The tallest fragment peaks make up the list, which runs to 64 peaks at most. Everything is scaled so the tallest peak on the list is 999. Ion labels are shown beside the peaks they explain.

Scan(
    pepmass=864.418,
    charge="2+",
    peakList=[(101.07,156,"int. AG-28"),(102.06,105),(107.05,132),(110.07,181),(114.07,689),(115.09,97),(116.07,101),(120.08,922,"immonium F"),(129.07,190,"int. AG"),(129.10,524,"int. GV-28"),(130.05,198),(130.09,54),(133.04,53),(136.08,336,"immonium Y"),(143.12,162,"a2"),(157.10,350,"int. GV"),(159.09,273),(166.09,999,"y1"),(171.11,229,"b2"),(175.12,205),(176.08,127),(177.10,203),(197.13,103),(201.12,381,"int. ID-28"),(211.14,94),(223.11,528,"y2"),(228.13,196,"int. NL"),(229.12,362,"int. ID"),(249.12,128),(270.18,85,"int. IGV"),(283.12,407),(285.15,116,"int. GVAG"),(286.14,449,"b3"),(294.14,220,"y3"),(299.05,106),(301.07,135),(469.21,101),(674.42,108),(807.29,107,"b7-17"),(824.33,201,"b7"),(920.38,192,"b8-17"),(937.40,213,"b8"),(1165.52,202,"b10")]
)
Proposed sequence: VADYM(+15.99)NNLIDIGVAGF, 99%
Modified residues: oxidation on M5 | Elemental formula: C77H118N18O25S | Monoisotopic mass: 1726.8236 Da | Intensity explained: 66% | Backbone bonds with an ion: 8 of 15 | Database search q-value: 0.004 | Precursor neutral mass: 1726.821 Da | Order not shown by the fragments: V1-A2, Y4-N7, I9-D10, I11-V13

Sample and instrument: Sample: Rattus norvegicus. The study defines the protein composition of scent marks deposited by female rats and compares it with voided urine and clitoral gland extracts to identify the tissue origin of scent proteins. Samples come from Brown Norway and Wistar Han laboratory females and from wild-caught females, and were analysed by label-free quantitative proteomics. Sample details: method: nanoLC-MS/MS, data-dependent acquisition, label-free. The sample was digested using trypsin.